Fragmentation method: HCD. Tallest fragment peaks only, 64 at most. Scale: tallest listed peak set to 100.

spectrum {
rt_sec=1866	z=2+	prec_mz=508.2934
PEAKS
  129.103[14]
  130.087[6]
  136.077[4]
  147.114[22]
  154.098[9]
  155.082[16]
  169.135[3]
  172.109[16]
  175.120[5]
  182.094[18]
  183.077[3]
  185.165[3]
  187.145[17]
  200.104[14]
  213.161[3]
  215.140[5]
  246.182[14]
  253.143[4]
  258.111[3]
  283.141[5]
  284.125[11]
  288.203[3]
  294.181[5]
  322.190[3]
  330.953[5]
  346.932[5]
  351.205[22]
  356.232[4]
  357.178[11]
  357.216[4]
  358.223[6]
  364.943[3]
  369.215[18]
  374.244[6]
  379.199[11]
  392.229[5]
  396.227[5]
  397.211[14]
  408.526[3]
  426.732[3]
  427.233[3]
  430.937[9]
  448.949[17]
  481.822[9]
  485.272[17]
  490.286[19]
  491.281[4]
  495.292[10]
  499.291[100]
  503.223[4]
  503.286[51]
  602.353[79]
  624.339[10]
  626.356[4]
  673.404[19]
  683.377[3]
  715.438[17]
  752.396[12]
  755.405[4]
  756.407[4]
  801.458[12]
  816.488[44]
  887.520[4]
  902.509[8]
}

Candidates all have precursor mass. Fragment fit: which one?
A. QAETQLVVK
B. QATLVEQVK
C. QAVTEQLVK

It's B: QATLVEQVK. Ion matches (b and y): 5 for A, 10 for B and 5 for C.

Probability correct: 99%
Annotated peaks: y1-H2O 129.10 | y1-NH3 130.09 | y1 147.11 | a2 172.11 | b2-H2O 182.09 | b2-NH3 183.08 | int. LV-CO 185.17 | int. TL-CO 187.15 | b2 200.10 | int. LV 213.16 | int. TL 215.14 | y2 246.18 | int. EQ 258.11 | b3-H2O 283.14 | b3-NH3 284.13 | y3-H2O 356.23 | int. VEQ 357.18 | y3-NH3 357.22 | y6^2 358.22 | y3 374.24 | b4-H2O 396.23 | b4-NH3 397.21 | y4-H2O 485.27 | b5-H2O 495.29 | p-H2O^2 499.29 | y4 503.29 | y5 602.35 | b6-H2O 624.34 | y6 715.44 | b7-H2O 752.40 | y7 816.49 | y8 887.52